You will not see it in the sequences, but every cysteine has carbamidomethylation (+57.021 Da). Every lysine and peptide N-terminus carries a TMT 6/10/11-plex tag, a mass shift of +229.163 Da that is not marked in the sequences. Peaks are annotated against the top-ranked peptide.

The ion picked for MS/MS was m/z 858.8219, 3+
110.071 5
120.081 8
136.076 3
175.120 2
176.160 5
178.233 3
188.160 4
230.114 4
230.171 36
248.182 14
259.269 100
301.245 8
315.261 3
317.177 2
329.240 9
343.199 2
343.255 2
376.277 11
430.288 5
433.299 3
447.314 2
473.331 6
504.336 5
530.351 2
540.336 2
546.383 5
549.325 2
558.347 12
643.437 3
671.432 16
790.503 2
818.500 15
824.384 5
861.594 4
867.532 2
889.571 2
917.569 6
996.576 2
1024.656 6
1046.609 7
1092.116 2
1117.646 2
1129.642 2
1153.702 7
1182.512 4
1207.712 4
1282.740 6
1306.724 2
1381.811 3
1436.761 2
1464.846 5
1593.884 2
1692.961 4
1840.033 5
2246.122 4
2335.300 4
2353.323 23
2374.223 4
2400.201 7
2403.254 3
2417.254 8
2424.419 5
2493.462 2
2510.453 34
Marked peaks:
| m/z | ion |
|---|---|
| 120.081 | immonium F |
| 136.076 | immonium Y |
| 230.171 | tag ion |
| 301.245 | a1 |
| 329.240 | b1 |
| 343.199 | int(TQL) |
| 376.277 | y1 |
| 430.288 | b2 |
| 504.336 | y2 |
| 530.351 | a3 |
| 540.336 | b3-H2O |
| 558.347 | b3 |
| 643.437 | a4 |
| 671.432 | b4 |
| 790.503 | a5 |
| 818.500 | b5 |
| 861.594 | y3 |
| 889.571 | a6 |
| 917.569 | b6 |
| 1024.656 | y4 |
| 1046.609 | b7 |
| 1129.642 | b8-CH4SO |
| 1153.702 | y5 |
| 1282.740 | y6 |
| 1381.811 | y7 |
| 1464.846 | y8-CH4SO |
| 1593.884 | y9-CH4SO |
| 1692.961 | y10-CH4SO |
| 1840.033 | y11-CH4SO |
Candidate peptides: {"VTQLFVEM[Oxidation]VEEYKQK": "99%"}
Calculated monoisotopic mass: 2573.4383 Da
Bond coverage: 14 of 14
From protein: Pyridoxal 5'-phosphate synthase subunit PdxT (pdxT, P37528)
Residues: 179-193
Neutral mass: 2573.444 Da
Order taken from the database: none

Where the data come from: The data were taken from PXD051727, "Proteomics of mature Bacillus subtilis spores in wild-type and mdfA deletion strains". The sample under study is from Bacillus subtilis PY79. Experimental condition: strain: PY79; material: mature spores; extract: high pH reversed-phase peptide fraction; fraction: 6. The peptides come from proteins digested with trypsin. MS/MS acquired on Orbitrap Fusion.